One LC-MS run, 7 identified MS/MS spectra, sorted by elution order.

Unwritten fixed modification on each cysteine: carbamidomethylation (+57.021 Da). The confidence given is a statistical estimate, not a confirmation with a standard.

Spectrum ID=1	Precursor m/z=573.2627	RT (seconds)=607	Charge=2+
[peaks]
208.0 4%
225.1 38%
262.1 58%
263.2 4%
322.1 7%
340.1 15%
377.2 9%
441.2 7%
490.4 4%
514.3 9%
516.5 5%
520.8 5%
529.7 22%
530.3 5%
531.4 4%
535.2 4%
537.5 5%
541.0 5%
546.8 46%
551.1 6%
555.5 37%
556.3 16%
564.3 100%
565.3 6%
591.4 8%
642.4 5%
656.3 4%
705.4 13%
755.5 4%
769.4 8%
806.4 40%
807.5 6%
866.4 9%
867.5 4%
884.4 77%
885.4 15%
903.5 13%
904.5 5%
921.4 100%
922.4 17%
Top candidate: SHDTNTIDSR [99%]
Identified fragments:
208.0: b2-NH3
225.1: b2
262.1: y2
322.1: b3-H2O
340.1: b3
377.2: y3
441.2: b4
490.4: y4
529.7: y9++
564.3: precursor-H2O++
591.4: y5
656.3: b6
705.4: y6
769.4: b7
806.4: y7
807.5: y7 isotope
866.4: b8-H2O
884.4: b8
885.4: b8 isotope
903.5: y8-H2O
921.4: y8
922.4: y8 isotope

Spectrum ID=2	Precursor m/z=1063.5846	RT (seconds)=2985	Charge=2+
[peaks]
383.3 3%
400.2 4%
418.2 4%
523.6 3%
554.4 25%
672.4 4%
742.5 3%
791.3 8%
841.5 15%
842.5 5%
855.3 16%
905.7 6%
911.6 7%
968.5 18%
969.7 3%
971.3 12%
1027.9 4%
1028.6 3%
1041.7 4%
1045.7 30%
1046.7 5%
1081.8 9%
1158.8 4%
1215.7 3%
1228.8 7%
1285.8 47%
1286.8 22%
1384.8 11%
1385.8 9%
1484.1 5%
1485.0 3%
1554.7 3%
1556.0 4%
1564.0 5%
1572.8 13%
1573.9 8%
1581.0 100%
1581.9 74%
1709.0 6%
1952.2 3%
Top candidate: ANMTKPVVGFIGGQTAPPGKR [99%]
Identified fragments:
400.2: b4-H2O
418.2: b4
523.6: b10++
554.4: y5
791.3: y16++
841.5: b8
842.5: b8 isotope
855.3: y17++
905.7: y18++
911.6: y9
968.5: y10
969.7: y10 isotope
971.3: y19++
1045.7: b10
1046.7: b10 isotope
1081.8: y11
1158.8: b11
1215.7: b12
1228.8: y12
1285.8: y13
1286.8: y13 isotope
1384.8: y14
1385.8: y14 isotope
1556.0: b16-NH3
1564.0: y16-NH3
1572.8: b16
1573.9: b16 isotope
1581.0: y16
1581.9: y16 isotope
1709.0: y17
1952.2: b20

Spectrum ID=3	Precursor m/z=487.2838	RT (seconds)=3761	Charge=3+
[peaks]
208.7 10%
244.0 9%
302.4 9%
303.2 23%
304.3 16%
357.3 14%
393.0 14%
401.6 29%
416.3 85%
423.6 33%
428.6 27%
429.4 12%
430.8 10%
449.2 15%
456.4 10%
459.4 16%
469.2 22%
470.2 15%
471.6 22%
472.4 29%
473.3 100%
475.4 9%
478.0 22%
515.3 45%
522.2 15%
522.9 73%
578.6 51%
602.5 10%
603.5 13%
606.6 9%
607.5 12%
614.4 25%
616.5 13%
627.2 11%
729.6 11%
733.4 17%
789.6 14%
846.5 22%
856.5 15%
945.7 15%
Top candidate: VHPNITAIVVPGSR [90%]
Identified fragments:
208.7: y4++
416.3: y4
423.6: b8++
473.3: b9++
515.3: y5
522.9: b10++
614.4: y6
733.4: b7
846.5: b8
945.7: b9

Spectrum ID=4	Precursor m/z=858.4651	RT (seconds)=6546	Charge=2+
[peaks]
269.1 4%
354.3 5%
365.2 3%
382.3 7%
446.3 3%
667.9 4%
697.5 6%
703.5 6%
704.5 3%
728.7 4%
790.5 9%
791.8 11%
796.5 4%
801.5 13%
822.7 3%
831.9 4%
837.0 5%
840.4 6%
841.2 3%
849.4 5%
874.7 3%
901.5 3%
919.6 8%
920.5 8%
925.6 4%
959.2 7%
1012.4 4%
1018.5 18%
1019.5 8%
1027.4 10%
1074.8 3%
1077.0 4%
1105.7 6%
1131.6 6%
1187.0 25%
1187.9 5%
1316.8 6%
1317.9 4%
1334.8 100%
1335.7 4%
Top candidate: NPGIPYTVSIIDEAVK [90%]
Identified fragments:
269.1: b3
354.3: a4
365.2: b4-NH3
382.3: b4
446.3: y4
667.9: y12++
801.5: y15++
849.4: precursor-H2O++
874.7: y8
901.5: a9
1074.8: y10
1316.8: y12-H2O
1317.9: y12-H2O isotope
1334.8: y12
1335.7: y12 isotope

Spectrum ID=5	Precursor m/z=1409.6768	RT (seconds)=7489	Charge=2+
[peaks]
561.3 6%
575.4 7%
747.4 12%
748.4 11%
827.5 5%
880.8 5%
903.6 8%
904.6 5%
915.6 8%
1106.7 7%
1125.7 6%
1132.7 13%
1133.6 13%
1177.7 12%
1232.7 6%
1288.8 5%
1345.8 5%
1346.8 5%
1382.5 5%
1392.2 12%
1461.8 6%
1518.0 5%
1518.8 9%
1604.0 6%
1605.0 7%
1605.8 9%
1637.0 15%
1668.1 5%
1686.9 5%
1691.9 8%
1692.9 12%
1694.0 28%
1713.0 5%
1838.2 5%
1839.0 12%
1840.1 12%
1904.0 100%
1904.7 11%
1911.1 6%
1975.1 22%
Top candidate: QDIMEQVAPLGPAYQAGTMAGNPLSMK [90%]
Identified fragments:
575.4: y5
827.5: b7-NH3
915.6: b8
1106.7: y11
1125.7: b10
1177.7: y12
1345.8: y26++
1637.0: y16
1694.0: y17
1713.0: b16
1904.0: y19
1975.1: y20

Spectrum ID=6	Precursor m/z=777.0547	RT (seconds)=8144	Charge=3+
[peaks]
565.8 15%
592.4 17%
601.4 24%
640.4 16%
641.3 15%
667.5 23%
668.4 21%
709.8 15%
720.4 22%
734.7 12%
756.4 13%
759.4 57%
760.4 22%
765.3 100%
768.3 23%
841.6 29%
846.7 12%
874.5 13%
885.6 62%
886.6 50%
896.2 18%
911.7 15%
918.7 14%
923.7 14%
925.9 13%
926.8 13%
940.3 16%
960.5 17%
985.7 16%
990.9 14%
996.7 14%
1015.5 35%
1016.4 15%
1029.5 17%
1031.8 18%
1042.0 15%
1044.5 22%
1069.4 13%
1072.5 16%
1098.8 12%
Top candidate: QLQDYLLQAGALGSTEFTSMR [90%]
Identified fragments:
565.8: b10++
601.4: b11++
841.6: y16++
874.5: b7
918.7: b17++
1015.5: y9
1016.4: y9 isotope
1044.5: y19++

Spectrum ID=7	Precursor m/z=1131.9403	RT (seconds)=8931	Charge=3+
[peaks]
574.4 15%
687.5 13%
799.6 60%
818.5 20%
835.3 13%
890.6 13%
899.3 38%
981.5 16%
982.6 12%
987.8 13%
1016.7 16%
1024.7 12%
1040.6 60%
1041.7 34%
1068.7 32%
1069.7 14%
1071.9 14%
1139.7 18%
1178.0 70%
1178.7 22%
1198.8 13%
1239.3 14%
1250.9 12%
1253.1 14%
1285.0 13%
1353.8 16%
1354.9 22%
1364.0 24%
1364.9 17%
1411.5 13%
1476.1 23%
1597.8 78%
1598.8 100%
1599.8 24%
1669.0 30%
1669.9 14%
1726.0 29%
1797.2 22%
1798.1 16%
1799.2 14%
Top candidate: LLTEEKLNVPLIGFTGAPFTLASYMIEGGPSK [90%]
Identified fragments:
574.4: y6
687.5: y7
799.6: y15++ or a7
818.5: y8
835.3: y16++ or b15++
899.3: b17++
981.5: y9
982.6: y9 isotope
987.8: y19++
1040.6: b9
1041.7: b9 isotope
1068.7: y10
1069.7: y10 isotope
1071.9: b20++
1139.7: y11
1178.0: y23++
1250.9: b11
1353.8: y13
1364.0: b12
1364.9: b12 isotope
1597.8: y15
1669.0: y16 or b15
1726.0: y17 or b16
1797.2: b17
1798.1: b17 isotope

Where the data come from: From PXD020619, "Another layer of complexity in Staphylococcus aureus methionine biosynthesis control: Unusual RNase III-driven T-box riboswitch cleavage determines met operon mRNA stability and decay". The sample was taken from Staphylococcus aureus subsp. aureus str. Newman. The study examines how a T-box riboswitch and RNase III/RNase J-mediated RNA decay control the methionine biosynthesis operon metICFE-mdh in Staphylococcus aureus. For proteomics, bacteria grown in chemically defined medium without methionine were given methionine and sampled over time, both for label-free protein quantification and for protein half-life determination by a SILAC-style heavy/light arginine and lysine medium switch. Experimental condition: strain: Newman; material: cells; medium: chemically defined medium without methionine; treatment: methionine addition after methionine deprivation; dose: 10 mM methionine; time: 240 min after methionine addition; method: Orbitrap Elite, label-free. Digestion of the proteins employed trypsin. Fragmented by CID. Fragments were measured at unit resolution, so match them within 0.5 m/z.